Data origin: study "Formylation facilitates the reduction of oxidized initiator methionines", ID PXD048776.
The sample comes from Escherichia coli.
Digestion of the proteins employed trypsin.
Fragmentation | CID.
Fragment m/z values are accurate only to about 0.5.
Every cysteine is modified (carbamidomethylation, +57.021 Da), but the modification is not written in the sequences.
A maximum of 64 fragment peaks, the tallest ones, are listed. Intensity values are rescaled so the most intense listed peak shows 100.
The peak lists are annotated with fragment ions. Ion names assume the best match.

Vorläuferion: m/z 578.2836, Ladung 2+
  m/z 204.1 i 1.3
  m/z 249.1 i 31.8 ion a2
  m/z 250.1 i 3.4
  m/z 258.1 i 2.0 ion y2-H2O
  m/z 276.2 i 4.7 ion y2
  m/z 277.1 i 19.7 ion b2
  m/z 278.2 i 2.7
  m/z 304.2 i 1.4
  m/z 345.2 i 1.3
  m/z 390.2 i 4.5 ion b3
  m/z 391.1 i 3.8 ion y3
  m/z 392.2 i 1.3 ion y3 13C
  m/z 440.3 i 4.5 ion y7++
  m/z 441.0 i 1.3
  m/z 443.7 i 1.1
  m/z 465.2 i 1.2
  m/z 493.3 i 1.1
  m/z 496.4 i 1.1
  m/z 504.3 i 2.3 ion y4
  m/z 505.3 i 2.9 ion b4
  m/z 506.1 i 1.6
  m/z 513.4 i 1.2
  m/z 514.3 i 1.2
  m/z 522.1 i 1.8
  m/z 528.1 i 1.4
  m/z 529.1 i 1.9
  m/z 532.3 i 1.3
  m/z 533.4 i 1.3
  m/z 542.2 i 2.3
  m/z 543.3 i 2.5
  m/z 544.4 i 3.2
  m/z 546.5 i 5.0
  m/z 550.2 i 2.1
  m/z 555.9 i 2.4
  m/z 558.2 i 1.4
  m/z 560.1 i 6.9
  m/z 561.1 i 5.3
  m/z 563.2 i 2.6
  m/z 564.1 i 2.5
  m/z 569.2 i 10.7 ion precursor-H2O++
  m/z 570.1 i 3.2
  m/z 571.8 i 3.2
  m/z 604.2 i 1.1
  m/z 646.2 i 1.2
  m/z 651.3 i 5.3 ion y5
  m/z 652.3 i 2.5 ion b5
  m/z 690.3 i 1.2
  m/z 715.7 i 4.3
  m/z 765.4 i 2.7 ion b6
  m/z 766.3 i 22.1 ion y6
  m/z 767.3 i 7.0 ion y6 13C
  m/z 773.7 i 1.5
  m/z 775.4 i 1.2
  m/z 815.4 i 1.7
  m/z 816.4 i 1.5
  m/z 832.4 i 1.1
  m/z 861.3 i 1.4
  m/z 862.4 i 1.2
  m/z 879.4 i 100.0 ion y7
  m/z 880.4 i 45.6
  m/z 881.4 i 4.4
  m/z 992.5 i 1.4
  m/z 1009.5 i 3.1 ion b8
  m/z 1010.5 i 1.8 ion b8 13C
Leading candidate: YILDM[Oxidation]LDEK, 0.99
Mods: oxidation on M5
Intensity explained: 63%
Backbone bonds with an ion: 7 of 8
Protein match: Aspartate carbamoyltransferase catalytic subunit (pyrB, P0A788)
Position in protein: 198-206
Organism: Escherichia coli
Residues whose order the peaks leave open: Y1-I2